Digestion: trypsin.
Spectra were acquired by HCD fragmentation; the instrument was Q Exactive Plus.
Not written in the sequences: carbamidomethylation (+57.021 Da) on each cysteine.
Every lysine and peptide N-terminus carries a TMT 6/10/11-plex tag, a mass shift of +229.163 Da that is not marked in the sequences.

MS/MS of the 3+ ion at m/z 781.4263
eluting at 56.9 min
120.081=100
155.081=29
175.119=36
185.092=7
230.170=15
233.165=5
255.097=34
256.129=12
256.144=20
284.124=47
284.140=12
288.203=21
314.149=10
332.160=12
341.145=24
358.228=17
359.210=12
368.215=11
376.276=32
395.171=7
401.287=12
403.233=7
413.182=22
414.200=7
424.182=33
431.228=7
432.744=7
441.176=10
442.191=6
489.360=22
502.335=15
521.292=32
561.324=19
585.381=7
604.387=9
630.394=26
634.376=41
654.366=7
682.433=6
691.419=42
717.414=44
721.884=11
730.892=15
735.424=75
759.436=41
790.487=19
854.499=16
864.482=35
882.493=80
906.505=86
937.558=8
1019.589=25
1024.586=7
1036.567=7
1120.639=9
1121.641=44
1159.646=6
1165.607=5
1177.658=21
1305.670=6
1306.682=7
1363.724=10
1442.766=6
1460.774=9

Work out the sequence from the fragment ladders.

The precursor ion (m/z 781.4263, charge 3+) has a neutral mass of 2341.257 Da.

The y ladder begins at 19.018 (water plus a proton) and is read from the C-terminus:
y1 175.119: +156.101 = R
y2 288.203: +113.084 = L/I
y3 401.287: +113.084 = L/I
y4 502.335: +101.048 = T
y5 630.394: +128.059 = Q
y6 759.436: +129.042 = E
y7 906.505: +147.069 = F
y8 1019.589: +113.084 = L/I
y9 1120.639: +101.050 = T
y10 1177.658: +57.019 = G
y 1363.724: +186.066 = a mass that would fit W, or A + D, or E + G
y 1460.774: +97.050 = P
What is left from the last y ion to MH+: 881.49 = an open gap

Here is the b series, read from the N-terminus and starting from a proton (1.007):
b1 358.228: +357.221 = Q with the terminal +229.16
b2 521.292: +163.064 = Y
b3 634.376: +113.084 = L/I
b4 735.424: +101.048 = T
b5 882.493: +147.069 = F
b7 1036.567: +154.074 = a mass that would fit G + P
b8 1165.607: +129.040 = E

b 1036.567 plus y 1363.724 differs from the neutral mass plus two protons by 57.02 = G

The peptide that matches is QYITFPGEGTLFEQTLLR, with a calculated mass of 2341.252 Da. The ladders do not distinguish L from I.

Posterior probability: 99%
Labelled peaks: 120.08: imm F, 155.08: internal PG, 175.12: y1, 230.17: cleaved tag, 284.12: internal PGE, 288.20: y2, 341.15: internal PGEG, 358.23: b1, 401.29: y3, 442.19: internal PGEGT, 502.34: y4, 521.29: b2, 630.39: y5, 634.38: b3, 717.41: b4-H2O, 721.88: y13-H2O++, 730.89: y13++, 735.42: b4, 759.44: y6, 854.50: a5, 864.48: b5-H2O, 882.49: b5, 906.51: y7, 1019.59: y8, 1036.57: b7, 1120.64: y9, 1159.65: y10-H2O, 1165.61: b8, 1177.66: y10, 1305.67: b10-H2O, 1306.68: b10-H2O isotope, 1363.72: y12, 1442.77: y13-H2O, 1460.77: y13